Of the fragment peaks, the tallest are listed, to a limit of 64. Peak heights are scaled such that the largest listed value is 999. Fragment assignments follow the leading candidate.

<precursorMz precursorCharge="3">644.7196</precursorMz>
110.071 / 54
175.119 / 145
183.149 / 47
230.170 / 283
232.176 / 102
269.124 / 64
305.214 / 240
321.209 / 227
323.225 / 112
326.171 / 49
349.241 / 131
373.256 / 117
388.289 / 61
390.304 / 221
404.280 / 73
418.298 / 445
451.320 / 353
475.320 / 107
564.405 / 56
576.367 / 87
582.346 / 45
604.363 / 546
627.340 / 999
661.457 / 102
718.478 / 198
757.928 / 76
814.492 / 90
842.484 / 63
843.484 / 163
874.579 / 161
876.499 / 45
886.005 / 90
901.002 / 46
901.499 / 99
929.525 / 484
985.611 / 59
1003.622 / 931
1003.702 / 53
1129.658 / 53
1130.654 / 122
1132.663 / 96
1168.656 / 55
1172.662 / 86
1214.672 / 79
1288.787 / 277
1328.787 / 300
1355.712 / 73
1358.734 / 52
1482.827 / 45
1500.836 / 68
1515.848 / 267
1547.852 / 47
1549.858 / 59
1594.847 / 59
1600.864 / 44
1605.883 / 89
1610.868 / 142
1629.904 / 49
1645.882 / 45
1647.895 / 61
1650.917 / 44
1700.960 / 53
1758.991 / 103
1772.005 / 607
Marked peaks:
451.32 → y1
564.41 → y2
661.46 → y3
718.48 → y4
874.58 → y5
1003.62 → y6
1328.79 → y9
757.93 → y11^2
418.30 → b1
475.32 → b2
604.36 → b3
814.49 → b5
929.53 → b6
1214.67 → b8
985.61 → y6-H2O
627.34 → b9-H2O^2
390.30 → a1
576.37 → a3
326.17 → int. PID
305.21 → tag ion
Proposed peptides:
#1 [+304.2071]-IGEPIDERGPIK[+304.2071] (confidence 99%)
PTMs: a TMTpro tag on the N-terminus and a TMTpro tag on K12 | Formula: C74[13C]14H148N18[15N]4O25 | Mass error: +1.7 ppm | Bond coverage: 10 of 11 | Protein: ATP synthase F(1) complex catalytic subunit beta, mitochondrial (Atp5f1b, P56480) | Residues: 148-159 | Protein's organism: Mus musculus | Observed mass: 1931.137 Da | Order not fixed by the main ion series: P4-I5

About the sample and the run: The sample originates from Mus musculus. The sample: strain: C57BL/6J; genotype: wild type; mixed in run: ages 6, 15, 24 and 30 months. The digestion used trypsin. Measurements were performed with Orbitrap Fusion Lumos as the instrument.